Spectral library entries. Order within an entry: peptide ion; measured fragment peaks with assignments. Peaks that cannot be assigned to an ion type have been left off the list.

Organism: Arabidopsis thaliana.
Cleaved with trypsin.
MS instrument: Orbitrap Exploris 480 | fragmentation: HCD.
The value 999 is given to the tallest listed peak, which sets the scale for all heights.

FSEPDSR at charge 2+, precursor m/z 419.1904
120.0810 : 999 (immonium F)
158.0925 : 16 (y1-NH3)
175.1194 : 50 (y1)
189.0872 : 19 (SE-CO internal)
199.0719 : 38 (SE-H2O internal)
207.1133 : 189 (a2)
213.0878 : 16 (PD internal)
217.0829 : 22 (SE internal)
217.0975 : 175 (b2-H2O)
235.1083 : 92 (b2)
237.6195 : 71 (y4++)
245.1255 : 27 (y2-NH3)
262.1517 : 613 (y2)
346.1404 : 47 (b3-H2O)
360.1529 : 13 (y3-NH3)
377.1783 : 65 (y3)
457.2039 : 51 (y4-NH3)
474.2316 : 443 (y4)
585.2642 : 59 (y5-H2O)
603.2742 : 179 (y5)
672.2969 : 51 (y6-H2O)
690.3065 : 406 (y6)
How sure: firm, 99%

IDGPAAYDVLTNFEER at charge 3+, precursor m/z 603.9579
120.0812 : 98 (immonium F)
127.0868 : 30 (GP-CO internal)
136.0761 : 201 (immonium Y)
155.0822 : 51 (GP internal)
169.0976 : 31 (PA internal)
175.1194 : 176 (y1)
187.1453 : 26 (LT-CO internal)
197.1286 : 34 (LT-H2O internal)
201.1238 : 70 (a2)
215.1405 : 27 (LT internal)
216.0987 : 59 (TN internal)
226.1191 : 71 (GPA internal)
229.1193 : 69 (b2)
240.1353 : 52 (PAA internal)
279.0991 : 81 (YD internal)
286.1398 : 31 (b3)
297.1567 : 51 (GPAA internal)
304.1623 : 206 (y2)
341.1480 : 72 (DGPA internal)
350.1357 : 35 (AYD internal)
378.1670 : 38 (YDV internal)
415.1963 : 30 (y3-H2O)
433.2027 : 130 (y3)
518.2240 : 105 (PAAYD internal)
525.2682 : 179 (b6)
580.2741 : 268 (y4)
677.2947 : 83 (y5-NH3)
694.3175 : 478 (y5)
778.3404 : 65 (y6-NH3)
785.3519 : 43 (b8-H2O)
795.3658 : 999 (y6)
803.3599 : 270 (b8)
890.4418 : 97 (y7-H2O)
902.4272 : 117 (b9)
908.4514 : 363 (y7)
989.5079 : 44 (y8-H2O)
1007.5186 : 54 (y8)
1104.5328 : 54 (y9-H2O)
1122.5487 : 70 (y9)
1267.5928 : 46 (y10-H2O)
1410.6680 : 27 (y12-NH3)
How sure: firm, 99%